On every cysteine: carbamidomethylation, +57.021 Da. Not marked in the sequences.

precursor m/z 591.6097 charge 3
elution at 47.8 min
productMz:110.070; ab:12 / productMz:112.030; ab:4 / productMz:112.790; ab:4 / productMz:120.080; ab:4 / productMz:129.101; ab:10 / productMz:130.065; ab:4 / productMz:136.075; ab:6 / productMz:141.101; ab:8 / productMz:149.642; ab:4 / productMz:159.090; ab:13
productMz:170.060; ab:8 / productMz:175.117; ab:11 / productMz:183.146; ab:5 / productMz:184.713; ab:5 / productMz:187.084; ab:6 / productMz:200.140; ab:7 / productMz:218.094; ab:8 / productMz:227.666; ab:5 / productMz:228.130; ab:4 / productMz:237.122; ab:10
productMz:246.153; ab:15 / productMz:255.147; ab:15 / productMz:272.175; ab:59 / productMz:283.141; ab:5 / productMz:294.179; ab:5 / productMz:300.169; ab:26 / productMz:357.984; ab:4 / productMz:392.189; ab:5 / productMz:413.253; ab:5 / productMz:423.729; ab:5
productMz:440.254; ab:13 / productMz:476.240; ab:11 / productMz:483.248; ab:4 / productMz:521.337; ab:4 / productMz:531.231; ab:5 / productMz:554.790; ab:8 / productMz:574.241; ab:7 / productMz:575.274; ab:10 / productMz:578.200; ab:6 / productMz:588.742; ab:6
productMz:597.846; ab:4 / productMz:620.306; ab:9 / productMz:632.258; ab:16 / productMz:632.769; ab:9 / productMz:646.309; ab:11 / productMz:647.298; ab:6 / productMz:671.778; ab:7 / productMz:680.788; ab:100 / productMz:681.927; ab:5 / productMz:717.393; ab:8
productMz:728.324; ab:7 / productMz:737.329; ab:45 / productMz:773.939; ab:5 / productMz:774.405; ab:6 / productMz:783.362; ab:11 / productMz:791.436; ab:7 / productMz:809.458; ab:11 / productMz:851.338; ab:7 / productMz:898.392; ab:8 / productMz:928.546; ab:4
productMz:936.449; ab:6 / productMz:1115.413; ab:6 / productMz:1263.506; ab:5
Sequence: WILPSDYDHAEAEAR
Posterior probability: 99%
Also possible: n/a
Calculated mass: 1771.8166 Da
Precursor mass error: -5.2 ppm
Explained intensity: 59%
Bonds covered: 11 of 14
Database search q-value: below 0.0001
Protein: Calumenin (CALU, O43852)
Protein's organism: Homo sapiens
Peak identities: 110.070: H immonium | 136.075: Y immonium | 159.090: W immonium | 175.117: y1 | 246.153: y2 | 272.175: a2 | 300.169: b2 | 392.189: y7^2 | 413.253: b3 | 531.231: y9^2 | 575.274: y5 | 578.200: internal PSDYD | 588.742: y10^2 | 632.258: y11^2 | 646.309: y6 | 671.778: y12-18^2 | 680.788: y12^2 | 728.324: y13-18^2 | 737.329: y13^2 | 783.362: y7 | 898.392: y8 | 1263.506: y11

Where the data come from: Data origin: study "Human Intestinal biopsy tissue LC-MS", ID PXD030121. This one is from Homo sapiens. Experimental condition: material: colon biopsy tissue; clinical group: severe ulcerative colitis; treatment: none (no infliximab history). Peptides were generated by digestion with trypsin. MS2 spectra: HCD, acquired on Orbitrap Exploris 480.